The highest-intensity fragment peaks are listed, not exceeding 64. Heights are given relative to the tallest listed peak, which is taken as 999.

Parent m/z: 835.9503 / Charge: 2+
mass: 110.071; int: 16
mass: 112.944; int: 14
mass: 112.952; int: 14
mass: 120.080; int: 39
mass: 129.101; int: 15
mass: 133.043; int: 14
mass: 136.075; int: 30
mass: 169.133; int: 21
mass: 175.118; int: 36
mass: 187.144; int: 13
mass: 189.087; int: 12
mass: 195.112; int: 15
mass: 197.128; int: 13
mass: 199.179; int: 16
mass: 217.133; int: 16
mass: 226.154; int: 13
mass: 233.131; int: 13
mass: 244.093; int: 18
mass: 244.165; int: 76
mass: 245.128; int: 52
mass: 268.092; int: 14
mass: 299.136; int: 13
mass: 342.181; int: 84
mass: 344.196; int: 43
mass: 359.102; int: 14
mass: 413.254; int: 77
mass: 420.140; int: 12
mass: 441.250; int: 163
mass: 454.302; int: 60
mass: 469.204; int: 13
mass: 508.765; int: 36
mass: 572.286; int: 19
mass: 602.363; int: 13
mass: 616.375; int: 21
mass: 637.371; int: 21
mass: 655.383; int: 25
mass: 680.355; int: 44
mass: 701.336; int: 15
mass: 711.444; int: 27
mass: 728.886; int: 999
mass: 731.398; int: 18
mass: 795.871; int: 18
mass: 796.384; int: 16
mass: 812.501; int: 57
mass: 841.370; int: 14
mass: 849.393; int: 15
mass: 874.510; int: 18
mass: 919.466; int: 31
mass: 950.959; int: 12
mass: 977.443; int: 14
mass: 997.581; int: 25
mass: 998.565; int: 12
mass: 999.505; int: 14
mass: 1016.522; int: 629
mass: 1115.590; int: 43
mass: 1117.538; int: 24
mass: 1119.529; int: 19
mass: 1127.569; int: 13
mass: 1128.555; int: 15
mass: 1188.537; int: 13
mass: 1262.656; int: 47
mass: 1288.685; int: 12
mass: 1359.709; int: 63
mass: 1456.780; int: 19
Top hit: LTPPFVPGMETAGVVR [firm]
PTMs: none
Chemical formula: C76H123N19O21S
Precursor error: -0.1 ppm
Intensity explained: 76%
Precursor neutral mass: 1669.886 Da
Order not fixed by the main ion series: L1-T2, G8-M9, T11-V15
Explained peaks: 175.118 is y1, 602.363 is y6, 731.398 is y7, 919.466 is y9, 1016.522 is y10, 508.765 is y10++, 1115.590 is y11, 1262.656 is y12, 1359.709 is y13, 680.355 is y13++, 728.886 is y14++, 655.383 is b6, 413.254 is y4-NH3, 999.505 is y10-NH3, 197.128 is b2-H2O, 637.371 is b6-H2O, 187.144 is a2, 195.112 is internal PP, 217.133 is internal PF-CO, 245.128 is internal PF, 342.181 is internal PPF, 344.196 is internal PFV, 441.250 is internal PPFV, 120.080 is F immonium

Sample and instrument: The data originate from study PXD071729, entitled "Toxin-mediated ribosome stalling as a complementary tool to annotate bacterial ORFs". The origin of the sample is Mycobacterium tuberculosis H37Rv. Digested with trypsin. The mass spectrometer used for acquisition was Orbitrap Eclipse.